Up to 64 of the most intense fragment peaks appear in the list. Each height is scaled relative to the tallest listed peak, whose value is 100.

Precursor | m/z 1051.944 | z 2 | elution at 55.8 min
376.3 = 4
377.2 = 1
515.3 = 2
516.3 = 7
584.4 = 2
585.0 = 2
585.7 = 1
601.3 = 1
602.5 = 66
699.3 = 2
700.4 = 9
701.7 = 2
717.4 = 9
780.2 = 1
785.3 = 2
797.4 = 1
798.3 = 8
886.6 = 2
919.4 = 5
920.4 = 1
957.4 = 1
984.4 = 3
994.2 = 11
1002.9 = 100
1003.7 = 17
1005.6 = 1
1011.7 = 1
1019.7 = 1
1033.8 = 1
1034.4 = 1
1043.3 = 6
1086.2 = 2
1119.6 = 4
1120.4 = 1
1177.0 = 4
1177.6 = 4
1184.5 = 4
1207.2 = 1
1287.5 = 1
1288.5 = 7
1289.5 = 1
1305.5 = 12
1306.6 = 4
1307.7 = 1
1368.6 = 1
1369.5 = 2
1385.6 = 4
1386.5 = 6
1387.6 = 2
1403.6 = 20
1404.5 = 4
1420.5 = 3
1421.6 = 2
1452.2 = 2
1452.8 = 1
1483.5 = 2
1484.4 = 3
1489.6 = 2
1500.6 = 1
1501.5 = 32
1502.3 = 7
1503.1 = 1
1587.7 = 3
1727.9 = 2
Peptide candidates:
#1 [TMT6plex]-GNDS[Phospho]DGEAESDDPEK[TMT6plex] | 0.99
Mods: a TMT 6/10/11-plex tag on the N-terminus, phosphorylation on S4 and a TMT 6/10/11-plex tag on K15
Chemical formula: C75[13C]8H130N19[15N]2O40P
Monoisotopic mass: 2101.8731 Da
Backbone bonds with an ion: 8 of 14
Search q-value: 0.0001
Protein match: Vacuolar protein sorting-associated protein 4B (Vps4b, P46467)
Species: Mus musculus
Measured neutral mass: 2101.873 Da
Ions assigned:
376.3 = 4 = y1
377.2 = 1 = y1 M+1
515.3 = 2 = ?
516.3 = 7 = b3
584.4 = 2 = ?
585.0 = 2 = ?
585.7 = 1 = ?
601.3 = 1 = ?
602.5 = 66 = y3
699.3 = 2 = ?
700.4 = 9 = b5-H3PO4 or y4-NH3
701.7 = 2 = ?
717.4 = 9 = y4
780.2 = 1 = ?
785.3 = 2 = ?
797.4 = 1 = ?
798.3 = 8 = b5
886.6 = 2 = b7-H3PO4
919.4 = 5 = y6
920.4 = 1 = y6 M+1
957.4 = 1 = b8-H3PO4
984.4 = 3 = b7
994.2 = 11 = ?
1002.9 = 100 = precursor-H3PO4++
1003.7 = 17 = ?
1005.6 = 1 = ?
1011.7 = 1 = ?
1019.7 = 1 = ?
1033.8 = 1 = ?
1034.4 = 1 = ?
1043.3 = 6 = precursor-H2O++
1086.2 = 2 = ?
1119.6 = 4 = y8
1120.4 = 1 = y8 M+1
1177.0 = 4 = ?
1177.6 = 4 = ?
1184.5 = 4 = b9
1207.2 = 1 = ?
1287.5 = 1 = ?
1288.5 = 7 = b11-H3PO4
1289.5 = 1 = b11-H3PO4 M+1
1305.5 = 12 = y10
1306.6 = 4 = y10 M+1
1307.7 = 1 = ?
1368.6 = 1 = ?
1369.5 = 2 = ?
1385.6 = 4 = ?
1386.5 = 6 = b11
1387.6 = 2 = b11 M+1
1403.6 = 20 = b12-H3PO4
1404.5 = 4 = b12-H3PO4 M+1
1420.5 = 3 = y11
1421.6 = 2 = y11 M+1
1452.2 = 2 = ?
1452.8 = 1 = ?
1483.5 = 2 = b12-H2O
1484.4 = 3 = b12-NH3
1489.6 = 2 = y12-H3PO4
1500.6 = 1 = b13-H3PO4
1501.5 = 32 = b12
1502.3 = 7 = b12 M+1
1503.1 = 1 = ?
1587.7 = 3 = y12
1727.9 = 2 = ?

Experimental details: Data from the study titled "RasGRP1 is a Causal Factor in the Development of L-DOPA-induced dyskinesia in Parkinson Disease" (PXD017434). Taxon: Mus musculus. Conditions of this sample: material: striatum; treatment: L-DOPA; extract: phosphopeptide enrichment (Fe-NTA). The proteins underwent trypsin digestion. Instrument and fragmentation method: Orbitrap Fusion, CID. Fragment tolerance: 0.5 m/z.